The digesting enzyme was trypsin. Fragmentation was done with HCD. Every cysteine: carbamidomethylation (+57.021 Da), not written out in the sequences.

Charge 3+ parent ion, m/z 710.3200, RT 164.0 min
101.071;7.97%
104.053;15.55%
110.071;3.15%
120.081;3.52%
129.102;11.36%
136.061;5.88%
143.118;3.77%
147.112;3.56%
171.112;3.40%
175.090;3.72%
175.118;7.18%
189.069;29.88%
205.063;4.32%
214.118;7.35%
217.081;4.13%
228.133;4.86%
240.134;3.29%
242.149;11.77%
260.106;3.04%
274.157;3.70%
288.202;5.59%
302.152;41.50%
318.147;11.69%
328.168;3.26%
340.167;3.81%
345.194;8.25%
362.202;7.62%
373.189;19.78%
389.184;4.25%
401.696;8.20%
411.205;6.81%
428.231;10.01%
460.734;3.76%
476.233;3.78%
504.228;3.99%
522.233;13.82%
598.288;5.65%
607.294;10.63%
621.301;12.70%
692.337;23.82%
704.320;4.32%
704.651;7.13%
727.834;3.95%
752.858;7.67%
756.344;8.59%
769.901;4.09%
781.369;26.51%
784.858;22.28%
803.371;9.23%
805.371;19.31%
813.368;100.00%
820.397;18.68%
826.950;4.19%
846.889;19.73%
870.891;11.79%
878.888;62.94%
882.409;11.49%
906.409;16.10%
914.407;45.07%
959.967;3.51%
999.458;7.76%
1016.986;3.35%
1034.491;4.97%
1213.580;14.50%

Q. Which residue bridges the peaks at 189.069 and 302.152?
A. A gap of 113.083 fits leucine or isoleucine (L/I), residue mass 113.084.

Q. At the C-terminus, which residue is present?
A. Arginine [R].

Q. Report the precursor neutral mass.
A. (m/z − 1.00728) × 3 = 2127.938 Da.

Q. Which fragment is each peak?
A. 175.118 = y1; 460.734 = y7++; 727.834 = y13++; 756.344 = y14++; 784.858 = y15++; 813.368 = y16++; 878.888 = y17++; 914.407 = y18++; 999.458 = y20++; 189.069 = b2; 302.152 = b3; 373.189 = b4; 504.228 = b5; 752.858 = y15-CH4SO++; 781.369 = y16-CH4SO++; 846.889 = y17-CH4SO++; 882.409 = y18-CH4SO++; 274.157 = a3; 345.194 = a4; 476.233 = a5; 704.320 = precursor-H2O+++; 704.651 = precursor-NH3+++; 143.118 = int GL-CO; 171.112 = int GL; 242.149 = int GLA; 260.106 = int AMG; 104.053 = imm. M; 120.081 = imm. F

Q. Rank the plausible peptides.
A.
- MGLAMGGGGGASFDRAIEM(ox)ER: near certain, 99%

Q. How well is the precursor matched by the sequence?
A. The m/z should be 710.3239 in theory, so the error is -5.5 ppm.

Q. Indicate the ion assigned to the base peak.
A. For m/z 813.368, the assignment is y16++: the last 16 residues (GGGGGASFDRAIEMER), charge 2+.

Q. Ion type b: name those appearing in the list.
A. b2, b3, b4 and b5.